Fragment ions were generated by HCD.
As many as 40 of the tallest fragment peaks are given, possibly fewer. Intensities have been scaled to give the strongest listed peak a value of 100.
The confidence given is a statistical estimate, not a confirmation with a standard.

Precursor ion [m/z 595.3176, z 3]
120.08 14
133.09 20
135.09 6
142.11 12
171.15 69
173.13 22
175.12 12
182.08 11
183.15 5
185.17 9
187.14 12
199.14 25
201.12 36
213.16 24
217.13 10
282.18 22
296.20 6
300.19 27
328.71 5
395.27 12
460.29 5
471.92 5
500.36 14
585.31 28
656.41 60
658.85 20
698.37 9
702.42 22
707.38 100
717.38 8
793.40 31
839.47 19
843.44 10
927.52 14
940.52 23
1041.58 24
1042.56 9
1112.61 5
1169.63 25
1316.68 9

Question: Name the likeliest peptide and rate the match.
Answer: VVGDPFGATTHSDLVLR
Confidence: 0.99
Also possible: nothing close

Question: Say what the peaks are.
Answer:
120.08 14 imm. F
133.09 20 none
135.09 6 none
142.11 12 none
171.15 69 a2+
173.13 22 none
175.12 12 y1+
182.08 11 none
183.15 5 none
185.17 9 internal-LV-CO
187.14 12 none
199.14 25 b2+
201.12 36 none
213.16 24 internal-LV
217.13 10 none
282.18 22 none
296.20 6 none
300.19 27 none
328.71 5 none
395.27 12 none
460.29 5 none
471.92 5 none
500.36 14 y4+
585.31 28 y11++
656.41 60 none
658.85 20 y12++
698.37 9 y13-H2O++
702.42 22 y6+
707.38 100 y13++
717.38 8 none
793.40 31 y15++
839.47 19 y7+
843.44 10 none
927.52 14 none
940.52 23 y8+
1041.58 24 y9+
1042.56 9 none
1112.61 5 y10+
1169.63 25 y11+
1316.68 9 y12+

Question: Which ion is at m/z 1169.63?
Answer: m/z 1169.63 corresponds to y11+, i.e. the last 11 residues (GATTHSDLVLR), charge 1+.